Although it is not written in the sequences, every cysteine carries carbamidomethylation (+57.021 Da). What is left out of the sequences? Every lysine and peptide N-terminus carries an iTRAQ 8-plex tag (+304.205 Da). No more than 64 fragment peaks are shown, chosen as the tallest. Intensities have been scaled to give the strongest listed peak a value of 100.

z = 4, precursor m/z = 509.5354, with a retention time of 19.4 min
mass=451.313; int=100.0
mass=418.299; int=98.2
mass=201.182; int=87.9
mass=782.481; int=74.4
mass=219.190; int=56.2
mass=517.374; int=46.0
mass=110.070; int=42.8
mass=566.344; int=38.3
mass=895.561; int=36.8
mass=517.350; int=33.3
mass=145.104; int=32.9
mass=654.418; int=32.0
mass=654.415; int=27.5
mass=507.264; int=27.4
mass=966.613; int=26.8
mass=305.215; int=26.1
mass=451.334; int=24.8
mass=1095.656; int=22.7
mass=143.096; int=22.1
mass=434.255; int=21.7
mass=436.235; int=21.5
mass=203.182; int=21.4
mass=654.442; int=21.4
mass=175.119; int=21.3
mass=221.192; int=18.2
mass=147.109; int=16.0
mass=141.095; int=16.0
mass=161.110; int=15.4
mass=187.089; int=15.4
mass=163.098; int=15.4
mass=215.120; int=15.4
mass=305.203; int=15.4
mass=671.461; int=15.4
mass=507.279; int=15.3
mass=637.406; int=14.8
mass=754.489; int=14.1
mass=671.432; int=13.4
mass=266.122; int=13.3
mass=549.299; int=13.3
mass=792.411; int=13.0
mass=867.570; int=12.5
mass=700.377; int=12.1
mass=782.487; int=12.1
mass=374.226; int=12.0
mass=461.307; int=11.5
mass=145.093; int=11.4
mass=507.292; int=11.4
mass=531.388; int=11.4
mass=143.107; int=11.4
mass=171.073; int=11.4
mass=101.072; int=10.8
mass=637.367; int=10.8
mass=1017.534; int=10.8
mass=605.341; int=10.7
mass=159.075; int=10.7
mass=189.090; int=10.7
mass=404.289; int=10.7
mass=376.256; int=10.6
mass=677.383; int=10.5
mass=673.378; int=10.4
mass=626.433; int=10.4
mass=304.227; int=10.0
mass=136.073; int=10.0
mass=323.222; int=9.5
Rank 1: LVHQLAESTDADK
Probability correct: 99%
Could also be: -
Chemical formula: C74[13C]14H147N23[15N]2O29
Error: -4.0 ppm
Bond coverage: 9 of 12
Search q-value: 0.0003
Residues whose order the peaks leave open: S8-A11
Identified fragments:
y1: 451.313
y2: 566.344
b1: 418.299
b2: 517.374
b3: 654.418
b4: 782.481
b5: 895.561
b6: 966.613
b7: 1095.656
a3: 626.433
a4: 754.489
a5: 867.570
immonium H: 110.070

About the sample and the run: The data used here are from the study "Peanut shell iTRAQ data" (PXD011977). The sample comes from Arachis hypogaea. The sample: run type: fraction series; material: shell; extract: high-pH reversed-phase peptide fraction; itraq channels: mixed treatment conditions. Cleaved with trypsin. The instrument used was TripleTOF 5600.